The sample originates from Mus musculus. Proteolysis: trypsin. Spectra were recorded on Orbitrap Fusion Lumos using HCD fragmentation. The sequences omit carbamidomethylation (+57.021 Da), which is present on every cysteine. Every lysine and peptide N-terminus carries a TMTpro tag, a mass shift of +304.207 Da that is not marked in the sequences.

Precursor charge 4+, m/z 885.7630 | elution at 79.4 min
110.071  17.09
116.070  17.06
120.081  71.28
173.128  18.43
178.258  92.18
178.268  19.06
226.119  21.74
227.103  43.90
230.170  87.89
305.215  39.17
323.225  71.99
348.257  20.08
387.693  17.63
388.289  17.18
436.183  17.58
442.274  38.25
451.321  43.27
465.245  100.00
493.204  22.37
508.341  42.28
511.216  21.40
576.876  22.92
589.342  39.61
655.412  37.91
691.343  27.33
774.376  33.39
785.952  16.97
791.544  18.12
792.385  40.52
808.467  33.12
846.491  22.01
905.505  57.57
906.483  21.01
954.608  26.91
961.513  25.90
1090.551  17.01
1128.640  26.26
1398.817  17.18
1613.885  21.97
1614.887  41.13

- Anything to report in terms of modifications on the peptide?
  Negative.

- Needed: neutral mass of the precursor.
  Evaluating 4 × (m/z − 1.00728) gives 3539.023 Da.

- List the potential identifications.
  HFISGDEPKEKLELVSYFGK
Estimated confidence: almost certain, 99%
Not ruled out: n/a

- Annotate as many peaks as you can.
  451.321	y1
508.341	y2
655.412	y3
905.505	y5
442.274	b1
589.342	b2
846.491	b5
961.513	b6
1090.551	b7
808.467	b13^3
110.071	immonium H
120.081	immonium F
305.215	tag ion